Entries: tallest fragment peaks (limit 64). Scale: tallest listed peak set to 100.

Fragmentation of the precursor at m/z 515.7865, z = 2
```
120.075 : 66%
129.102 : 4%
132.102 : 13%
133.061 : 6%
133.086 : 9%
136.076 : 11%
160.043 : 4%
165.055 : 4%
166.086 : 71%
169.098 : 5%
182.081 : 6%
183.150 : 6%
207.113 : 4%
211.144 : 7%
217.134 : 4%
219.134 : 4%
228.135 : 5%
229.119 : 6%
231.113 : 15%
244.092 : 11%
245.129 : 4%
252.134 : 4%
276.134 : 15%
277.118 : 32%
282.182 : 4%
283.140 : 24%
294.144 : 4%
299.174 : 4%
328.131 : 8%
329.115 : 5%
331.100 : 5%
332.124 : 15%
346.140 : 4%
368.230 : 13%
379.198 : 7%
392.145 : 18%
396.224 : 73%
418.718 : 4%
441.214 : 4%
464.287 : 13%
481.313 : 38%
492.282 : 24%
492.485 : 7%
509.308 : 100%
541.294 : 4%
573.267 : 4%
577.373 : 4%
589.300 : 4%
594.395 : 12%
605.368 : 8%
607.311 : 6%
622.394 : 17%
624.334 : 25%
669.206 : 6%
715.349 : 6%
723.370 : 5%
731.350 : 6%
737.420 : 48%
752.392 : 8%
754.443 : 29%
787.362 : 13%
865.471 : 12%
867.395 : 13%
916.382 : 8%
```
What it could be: {"IPANLLDQF": 0.50, "LPANLLDQF": 0.50}
Ions assigned, assuming the first:
m/z 166.09: y1+
m/z 169.10: internal PA
m/z 183.15: a2+
m/z 211.14: b2+
m/z 228.14: internal NL
m/z 229.12: internal LD
m/z 244.09: internal DQ
m/z 276.13: y2-H2O+
m/z 277.12: y2-NH3+
m/z 282.18: b3+
m/z 283.14: internal PAN
m/z 294.14: y2+
m/z 299.17: internal ANL
m/z 368.23: a4+
m/z 379.20: b4-NH3+
m/z 392.15: y3-NH3+
m/z 396.22: b4+
m/z 481.31: a5+
m/z 492.28: b5-NH3+
m/z 509.31: b5+
m/z 594.40: a6+
m/z 605.37: b6-NH3+
m/z 622.39: b6+
m/z 624.33: internal PANLLD
m/z 737.42: b7+
m/z 865.47: b8+

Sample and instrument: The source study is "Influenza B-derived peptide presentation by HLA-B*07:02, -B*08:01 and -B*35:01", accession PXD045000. Species of origin: Homo sapiens. Experimental condition: strain: C1R.B*35:01; material: B-lymphoblastoid cells; genotype: transfected with HLA-B*35:01; treatment: uninfected; extract: HLA class I peptides immunopurified with W6/32 antibody; fraction: pool 2. A protease was not used on the sample before the peptides were measured. These spectra were measured on Q Exactive.